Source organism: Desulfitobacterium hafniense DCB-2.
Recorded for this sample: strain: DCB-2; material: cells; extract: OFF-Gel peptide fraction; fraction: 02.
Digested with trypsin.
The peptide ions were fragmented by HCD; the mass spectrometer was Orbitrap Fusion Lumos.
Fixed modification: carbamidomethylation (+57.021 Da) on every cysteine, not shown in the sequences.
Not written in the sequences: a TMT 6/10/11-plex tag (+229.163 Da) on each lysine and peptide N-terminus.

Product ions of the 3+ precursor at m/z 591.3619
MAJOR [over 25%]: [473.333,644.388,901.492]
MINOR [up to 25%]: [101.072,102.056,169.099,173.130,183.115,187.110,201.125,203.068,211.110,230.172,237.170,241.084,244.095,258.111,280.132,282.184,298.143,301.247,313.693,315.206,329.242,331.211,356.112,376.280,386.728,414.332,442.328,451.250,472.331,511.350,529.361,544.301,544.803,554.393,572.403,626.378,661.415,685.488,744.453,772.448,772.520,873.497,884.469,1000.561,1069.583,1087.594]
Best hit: VISDQEVSIVPK [99%]
Modifications: only the fixed ones
Mass error: +8.0 ppm
Explained intensity: 90%
Backbone bonds with an ion: 11 of 11
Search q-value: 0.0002
From protein: Efflux transporter, RND family, MFP subunit (Dhaf_4521, B8FWM4)
Taxon: Desulfitobacterium hafniense
Precursor neutral mass: 1771.064 Da
Order not fixed by the main ion series: none
Assignments: y1 376.280, y2 473.333, y2(2+) 237.170, y3 572.403, y4 685.488, y5 772.520, b1 329.242, b2 442.328, b3 529.361, b4 644.388, b5 772.448, b6 901.492, b7 1000.561, b8 1087.594, y3-H2O 554.393, b3-H2O 511.350, b4-H2O 626.378, b6-NH3 884.469, b8-H2O 1069.583, a1 301.247, a2 414.332, a5 744.453, a6 873.497, VS-H2O internal 169.099, IS-CO internal 173.130, IS-H2O internal 183.115, VS internal 187.110, IS internal 201.125, SD internal 203.068, DQ internal 244.095, QE internal 258.111, imm(Q) 101.072, imm(E) 102.056, intact tag 230.172